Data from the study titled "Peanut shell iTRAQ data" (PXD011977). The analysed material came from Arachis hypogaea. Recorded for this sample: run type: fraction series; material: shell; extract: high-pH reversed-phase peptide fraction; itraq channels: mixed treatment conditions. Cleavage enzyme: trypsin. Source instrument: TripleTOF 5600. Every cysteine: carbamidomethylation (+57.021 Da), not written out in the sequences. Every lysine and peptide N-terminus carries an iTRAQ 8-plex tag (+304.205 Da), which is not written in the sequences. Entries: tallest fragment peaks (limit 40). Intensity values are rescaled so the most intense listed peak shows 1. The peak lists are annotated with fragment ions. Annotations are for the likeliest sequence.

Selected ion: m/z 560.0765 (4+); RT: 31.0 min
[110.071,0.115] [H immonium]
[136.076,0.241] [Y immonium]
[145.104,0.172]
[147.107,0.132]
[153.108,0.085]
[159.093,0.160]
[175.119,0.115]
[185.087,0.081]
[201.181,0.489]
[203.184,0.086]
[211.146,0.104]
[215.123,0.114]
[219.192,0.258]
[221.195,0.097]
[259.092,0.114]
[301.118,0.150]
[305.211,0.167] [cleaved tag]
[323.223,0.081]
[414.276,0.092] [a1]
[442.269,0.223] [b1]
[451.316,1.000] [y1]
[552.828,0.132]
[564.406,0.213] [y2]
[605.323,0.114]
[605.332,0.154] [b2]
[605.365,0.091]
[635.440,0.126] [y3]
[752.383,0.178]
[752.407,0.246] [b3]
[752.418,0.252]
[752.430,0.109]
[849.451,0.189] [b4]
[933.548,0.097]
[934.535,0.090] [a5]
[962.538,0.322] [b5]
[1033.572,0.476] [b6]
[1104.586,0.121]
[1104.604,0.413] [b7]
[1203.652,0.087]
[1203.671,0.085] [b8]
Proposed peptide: HYFPLAAVVGQDAIK - high, 99%
Modifications: only the fixed ones
Formula: C91[13C]14H165N25[15N]2O26
Error: -2.7 ppm
Bond coverage: 11 of 14
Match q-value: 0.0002
Measured neutral mass: 2236.277 Da
Order not shown by the fragments: V9-D12